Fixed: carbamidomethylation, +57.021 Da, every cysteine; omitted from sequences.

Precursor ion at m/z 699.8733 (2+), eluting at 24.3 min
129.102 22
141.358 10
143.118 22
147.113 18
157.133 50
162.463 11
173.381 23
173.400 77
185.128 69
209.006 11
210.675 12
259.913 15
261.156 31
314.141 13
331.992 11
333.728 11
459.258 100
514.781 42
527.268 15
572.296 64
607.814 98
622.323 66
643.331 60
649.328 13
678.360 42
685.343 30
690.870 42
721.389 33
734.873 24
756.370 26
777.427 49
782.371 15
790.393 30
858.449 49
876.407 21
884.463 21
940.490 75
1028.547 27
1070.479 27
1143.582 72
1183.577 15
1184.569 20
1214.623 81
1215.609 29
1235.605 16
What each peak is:
459.258 y4
607.814 y11^2+
1214.623 y11
940.490 b9
1143.582 y10
185.128 b2
622.323 y5
572.296 y10^2+
643.331 y12^2+
157.133 a2
777.427 b8
858.449 y7
690.870 prec-18^2+
678.360 b7
514.781 y9^2+
721.389 y6
261.156 y2
1028.547 y9
129.102 y1-18
147.113 y1
1235.605 b12-17
ID: LAAN(deam)GLHVYPTNK 99%
Modifications: deamidation on N4; Elemental formula: C63H99N17O19; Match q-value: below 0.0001; Source protein: Putative 2-aminoethylphosphonate-binding periplasmic protein (phnS, A0A0D8FUI5); Residues whose order the peaks leave open: G5-L6, P10-T11

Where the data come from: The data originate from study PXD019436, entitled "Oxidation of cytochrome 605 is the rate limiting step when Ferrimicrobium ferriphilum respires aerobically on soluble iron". Sample species: Ferrimicrobium acidiphilum DSM 19497. Sample conditions: run type: fraction series; strain: DSM 19497; material: cells; fraction: basic reverse phase fraction 09. The enzyme used for digestion was trypsin. The measurements used Orbitrap Fusion as the mass spectrometer and HCD for fragmentation.